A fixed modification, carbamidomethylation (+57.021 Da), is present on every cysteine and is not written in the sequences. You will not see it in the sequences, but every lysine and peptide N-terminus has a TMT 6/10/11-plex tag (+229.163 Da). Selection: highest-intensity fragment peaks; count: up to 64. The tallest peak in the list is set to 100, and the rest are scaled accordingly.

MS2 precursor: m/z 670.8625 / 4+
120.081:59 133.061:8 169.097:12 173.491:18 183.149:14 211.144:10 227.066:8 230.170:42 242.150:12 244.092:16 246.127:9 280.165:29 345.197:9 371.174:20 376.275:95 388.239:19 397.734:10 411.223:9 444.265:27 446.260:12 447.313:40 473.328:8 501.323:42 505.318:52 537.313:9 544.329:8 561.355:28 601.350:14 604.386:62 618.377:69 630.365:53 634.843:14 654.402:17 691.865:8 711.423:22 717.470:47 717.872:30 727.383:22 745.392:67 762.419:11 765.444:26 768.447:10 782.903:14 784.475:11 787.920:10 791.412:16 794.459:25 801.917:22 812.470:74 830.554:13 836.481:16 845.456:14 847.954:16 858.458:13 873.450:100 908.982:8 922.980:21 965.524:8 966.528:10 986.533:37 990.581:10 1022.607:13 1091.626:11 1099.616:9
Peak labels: imm(F) 120.081 | internal PA 169.097 | cleaved tag 230.170 | internal QI 242.150 | internal DQ 244.092 | y1 376.275 | b2 388.239 | y2 447.313 | a3 473.328 | b3 501.323 | y3-NH3 544.329 | y3 561.355 | y4-NH3 601.350 | y4 618.377 | b4 630.365 | y10++ 634.843 | y11++ 691.865 | y12++ 727.383 | b5 745.392 | y5 765.444 | y13-NH3++ 782.903 | y13++ 791.412 | y6 836.481 | a6 845.456 | y14++ 847.954 | b6 873.450 | b7 986.533 | b8 1099.616
Suggested sequence: GTLEDQIIQANPALEAFGNAK with a sodium ion in place of a proton (+21.982 Da) (unlocalised)
Certainty: very likely, 90%
Could also be: nothing close
Measured neutral mass: 2679.421 Da

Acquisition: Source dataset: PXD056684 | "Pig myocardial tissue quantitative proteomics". The sample was sourced from Sus scrofa domesticus. Conditions of this sample: strain: Large White; material: myocardial tissue. Protease used: trypsin. Data were collected with HCD fragmentation on Orbitrap Fusion.